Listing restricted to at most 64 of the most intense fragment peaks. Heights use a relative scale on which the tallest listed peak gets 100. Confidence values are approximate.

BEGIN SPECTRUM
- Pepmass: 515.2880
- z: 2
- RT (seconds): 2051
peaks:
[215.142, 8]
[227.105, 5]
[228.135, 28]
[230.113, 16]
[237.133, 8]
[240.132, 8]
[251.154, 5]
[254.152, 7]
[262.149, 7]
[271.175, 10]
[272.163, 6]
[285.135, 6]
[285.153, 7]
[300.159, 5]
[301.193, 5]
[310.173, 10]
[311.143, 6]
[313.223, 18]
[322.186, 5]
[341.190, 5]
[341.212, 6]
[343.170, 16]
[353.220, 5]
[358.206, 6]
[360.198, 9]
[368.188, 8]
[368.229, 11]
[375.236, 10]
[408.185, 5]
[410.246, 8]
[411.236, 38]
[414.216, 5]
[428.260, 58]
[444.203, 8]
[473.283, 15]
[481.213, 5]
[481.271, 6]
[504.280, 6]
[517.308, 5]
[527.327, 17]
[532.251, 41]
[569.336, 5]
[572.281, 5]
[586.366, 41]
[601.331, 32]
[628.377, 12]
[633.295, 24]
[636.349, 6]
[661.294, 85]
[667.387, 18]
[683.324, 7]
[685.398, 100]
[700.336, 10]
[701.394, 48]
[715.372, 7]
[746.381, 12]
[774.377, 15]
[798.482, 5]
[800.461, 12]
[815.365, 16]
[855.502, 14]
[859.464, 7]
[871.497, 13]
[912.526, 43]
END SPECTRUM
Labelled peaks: 360.198 [y3], 473.283 [y4], 586.366 [y5], 701.394 [y6], 800.461 [y7], 871.497 [y8], 230.113 [b3], 343.170 [y3-NH3], 569.336 [y5-NH3]
Likeliest peptide: SAAVDLINAR [99%]
Calculated mass: 1028.5615 Da
Precursor mass error: -0.0 ppm
Neutral mass: 1028.561 Da
Residues the ladder does not order: S1-A2, N8-R10

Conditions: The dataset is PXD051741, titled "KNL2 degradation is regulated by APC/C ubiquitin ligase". Sample: Arabidopsis thaliana. Sample details: extract: IgG bead affinity purification, in-gel tryptic digest. The proteins had been digested by trypsin. Acquisition was done on maXis.